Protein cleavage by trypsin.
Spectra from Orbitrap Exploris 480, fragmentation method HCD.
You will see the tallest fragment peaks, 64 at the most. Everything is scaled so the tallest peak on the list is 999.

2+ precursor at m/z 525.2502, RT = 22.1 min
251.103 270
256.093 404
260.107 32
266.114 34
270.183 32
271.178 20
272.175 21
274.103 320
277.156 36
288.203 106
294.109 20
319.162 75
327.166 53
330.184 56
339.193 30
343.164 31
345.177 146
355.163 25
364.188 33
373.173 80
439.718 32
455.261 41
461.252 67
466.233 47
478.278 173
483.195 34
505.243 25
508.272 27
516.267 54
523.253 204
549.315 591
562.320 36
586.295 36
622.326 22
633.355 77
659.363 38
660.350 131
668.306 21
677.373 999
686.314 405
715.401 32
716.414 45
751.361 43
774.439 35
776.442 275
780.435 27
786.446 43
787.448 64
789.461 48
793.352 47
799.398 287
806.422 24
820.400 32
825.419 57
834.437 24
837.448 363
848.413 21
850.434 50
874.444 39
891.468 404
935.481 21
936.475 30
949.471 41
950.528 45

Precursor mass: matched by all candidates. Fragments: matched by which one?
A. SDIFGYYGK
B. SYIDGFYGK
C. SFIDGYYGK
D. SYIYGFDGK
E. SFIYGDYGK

The answer is D.

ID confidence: 0.99
Peak annotations: 686.314 (y6), 799.398 (y7), 251.103 (b2), 523.253 (y5), 319.162 (y3), 466.233 (y4), 364.188 (b3), 505.243 (y5-H2O), 668.306 (y6-H2O)